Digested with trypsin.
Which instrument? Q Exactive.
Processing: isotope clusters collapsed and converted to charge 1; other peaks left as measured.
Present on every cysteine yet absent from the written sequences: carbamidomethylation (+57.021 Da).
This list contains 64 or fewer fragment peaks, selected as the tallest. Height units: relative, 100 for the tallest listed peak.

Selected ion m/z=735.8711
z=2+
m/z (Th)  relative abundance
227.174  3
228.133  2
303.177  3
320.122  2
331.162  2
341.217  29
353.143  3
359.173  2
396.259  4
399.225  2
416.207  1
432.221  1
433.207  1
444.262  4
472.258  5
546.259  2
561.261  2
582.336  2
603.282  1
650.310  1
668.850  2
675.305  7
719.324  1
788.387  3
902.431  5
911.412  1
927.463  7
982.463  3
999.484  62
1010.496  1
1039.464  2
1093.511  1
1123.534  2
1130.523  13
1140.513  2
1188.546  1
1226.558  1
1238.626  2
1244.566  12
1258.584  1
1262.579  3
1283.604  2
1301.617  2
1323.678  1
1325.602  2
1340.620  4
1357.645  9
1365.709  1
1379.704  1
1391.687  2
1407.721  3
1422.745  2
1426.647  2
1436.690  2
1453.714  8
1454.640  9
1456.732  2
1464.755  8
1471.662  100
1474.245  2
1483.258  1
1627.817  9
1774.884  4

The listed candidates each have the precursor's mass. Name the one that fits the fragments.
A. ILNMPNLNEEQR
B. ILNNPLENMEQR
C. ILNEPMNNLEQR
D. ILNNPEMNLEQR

A, which is ILNMPNLNEEQR. Matched b and y fragment ions: 13 for A, 7 for B, 7 for C and 7 for D.

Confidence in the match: 99%
What each peak is: b2 (227.17); internal LN (228.13); y2 (303.18); b3 (341.22); internal LNM (359.17); y3 (432.22); a4 (444.26); b4 (472.26); y4 (561.26); y5 (675.31); y6 (788.39); y7 (902.43); y8-NH3 (982.46); y8 (999.48); y9 (1130.52); y10-H2O (1226.56); y10 (1244.57); y11-NH3 (1340.62); y11 (1357.65)